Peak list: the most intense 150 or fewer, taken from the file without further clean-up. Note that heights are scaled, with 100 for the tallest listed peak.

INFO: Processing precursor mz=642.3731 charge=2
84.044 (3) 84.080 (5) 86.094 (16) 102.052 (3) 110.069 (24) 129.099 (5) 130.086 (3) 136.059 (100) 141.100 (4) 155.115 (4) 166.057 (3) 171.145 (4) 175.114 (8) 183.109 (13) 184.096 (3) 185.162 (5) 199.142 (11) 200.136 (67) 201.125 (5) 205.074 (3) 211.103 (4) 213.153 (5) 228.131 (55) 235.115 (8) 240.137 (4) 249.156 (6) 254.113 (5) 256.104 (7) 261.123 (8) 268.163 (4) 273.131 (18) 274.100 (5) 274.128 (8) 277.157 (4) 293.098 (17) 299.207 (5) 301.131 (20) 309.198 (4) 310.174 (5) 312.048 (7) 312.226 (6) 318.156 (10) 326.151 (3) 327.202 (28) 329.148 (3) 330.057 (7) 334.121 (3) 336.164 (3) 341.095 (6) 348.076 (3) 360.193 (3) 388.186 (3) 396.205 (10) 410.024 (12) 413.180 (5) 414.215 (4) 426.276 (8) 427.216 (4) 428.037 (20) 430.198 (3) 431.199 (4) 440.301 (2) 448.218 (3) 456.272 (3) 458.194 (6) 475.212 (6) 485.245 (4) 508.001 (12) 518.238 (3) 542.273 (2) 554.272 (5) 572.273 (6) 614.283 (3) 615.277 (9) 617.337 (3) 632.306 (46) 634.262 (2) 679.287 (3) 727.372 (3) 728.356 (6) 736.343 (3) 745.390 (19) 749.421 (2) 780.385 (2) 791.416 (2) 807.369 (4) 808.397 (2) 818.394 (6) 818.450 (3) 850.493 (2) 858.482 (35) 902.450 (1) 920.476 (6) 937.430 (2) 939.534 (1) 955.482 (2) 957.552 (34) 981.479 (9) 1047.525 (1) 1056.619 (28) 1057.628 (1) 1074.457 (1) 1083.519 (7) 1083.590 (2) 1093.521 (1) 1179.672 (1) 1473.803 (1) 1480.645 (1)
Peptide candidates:
#1 NIVVILPSSGER, very strong
Formula: C56H98N16O18
Monoisotopic mass: 1282.7245 Da
Mass error: +5.6 ppm
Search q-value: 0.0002
Precursor neutral mass: 1282.732 Da
Stretches of unproven order: N1-I2, P7-S8, S9-E11
Ions assigned:
| m/z | ion |
|---|---|
| 84.044 | immonium E-H2O |
| 86.094 | immonium L/I |
| 175.114 | y1 |
| 199.142 | VV internal |
| 200.136 | a2 |
| 211.103 | b2-NH3 |
| 228.131 | b2 |
| 299.207 | a3 |
| 309.198 | b3-H2O |
| 310.174 | b3-NH3 |
| 312.226 | IVV internal |
| 327.202 | b3 |
| 329.148 | PSSG internal |
| 426.276 | b4 |
| 430.198 | y4-H2O |
| 431.199 | y4-NH3 |
| 448.218 | y4 |
| 458.194 | PSSGE internal |
| 518.238 | y5-NH3 |
| 614.283 | y6-H2O |
| 615.277 | y6-NH3 |
| 632.306 | y6 |
| 727.372 | y7-H2O |
| 728.356 | y7-NH3 |
| 745.390 | y7 |
| 858.482 | y8 |
| 939.534 | y9-H2O |
| 957.552 | y9 |
| 1056.619 | y10 |
| 1057.628 | y10 iso1 |

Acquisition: Protein digestion was performed with trypsin.